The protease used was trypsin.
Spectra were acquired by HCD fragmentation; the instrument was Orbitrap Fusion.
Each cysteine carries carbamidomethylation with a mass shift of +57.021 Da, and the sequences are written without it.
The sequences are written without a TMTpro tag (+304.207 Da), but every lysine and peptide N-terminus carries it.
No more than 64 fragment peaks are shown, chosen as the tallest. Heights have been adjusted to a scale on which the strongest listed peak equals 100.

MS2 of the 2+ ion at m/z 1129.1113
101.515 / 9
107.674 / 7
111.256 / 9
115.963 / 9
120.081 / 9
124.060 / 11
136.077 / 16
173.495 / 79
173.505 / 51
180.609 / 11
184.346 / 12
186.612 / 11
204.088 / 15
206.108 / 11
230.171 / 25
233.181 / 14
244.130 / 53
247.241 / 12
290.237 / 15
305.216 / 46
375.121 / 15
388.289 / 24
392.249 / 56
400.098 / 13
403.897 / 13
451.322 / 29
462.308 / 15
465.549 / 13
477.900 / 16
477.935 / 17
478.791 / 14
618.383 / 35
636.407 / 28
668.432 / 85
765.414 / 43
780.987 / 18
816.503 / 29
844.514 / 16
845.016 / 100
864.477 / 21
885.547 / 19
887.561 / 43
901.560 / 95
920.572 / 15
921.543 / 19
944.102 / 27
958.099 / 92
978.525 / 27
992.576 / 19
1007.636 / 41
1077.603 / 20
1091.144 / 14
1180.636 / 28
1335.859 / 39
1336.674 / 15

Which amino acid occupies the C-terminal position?
Lysine [K].

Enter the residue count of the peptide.
Its length is 16 residues.

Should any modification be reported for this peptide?
No, there is none to report.

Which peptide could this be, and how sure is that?
SPFEVNVGMALGDANK
Probability: 0.99

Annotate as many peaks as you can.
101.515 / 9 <?>
107.674 / 7 <?>
111.256 / 9 <?>
115.963 / 9 <?>
120.081 / 9 <immonium F>
124.060 / 11 <?>
136.077 / 16 <?>
173.495 / 79 <?>
173.505 / 51 <?>
180.609 / 11 <?>
184.346 / 12 <?>
186.612 / 11 <?>
204.088 / 15 <?>
206.108 / 11 <?>
230.171 / 25 <?>
233.181 / 14 <?>
244.130 / 53 <?>
247.241 / 12 <?>
290.237 / 15 <?>
305.216 / 46 <cleaved tag>
375.121 / 15 <?>
388.289 / 24 <?>
392.249 / 56 <b1>
400.098 / 13 <?>
403.897 / 13 <?>
451.322 / 29 <y1>
462.308 / 15 <?>
465.549 / 13 <?>
477.900 / 16 <?>
477.935 / 17 <?>
478.791 / 14 <?>
618.383 / 35 <?>
636.407 / 28 <y3>
668.432 / 85 <?>
765.414 / 43 <b4>
780.987 / 18 <?>
816.503 / 29 <?>
844.514 / 16 <?>
845.016 / 100 <?>
864.477 / 21 <b5>
885.547 / 19 <?>
887.561 / 43 <?>
901.560 / 95 <?>
920.572 / 15 <?>
921.543 / 19 <y6>
944.102 / 27 <?>
958.099 / 92 <?>
978.525 / 27 <b6>
992.576 / 19 <y7>
1007.636 / 41 <?>
1077.603 / 20 <b7>
1091.144 / 14 <?>
1180.636 / 28 <y9>
1335.859 / 39 <?>
1336.674 / 15 <?>

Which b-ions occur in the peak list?
b1, b4, b5, b6 and b7.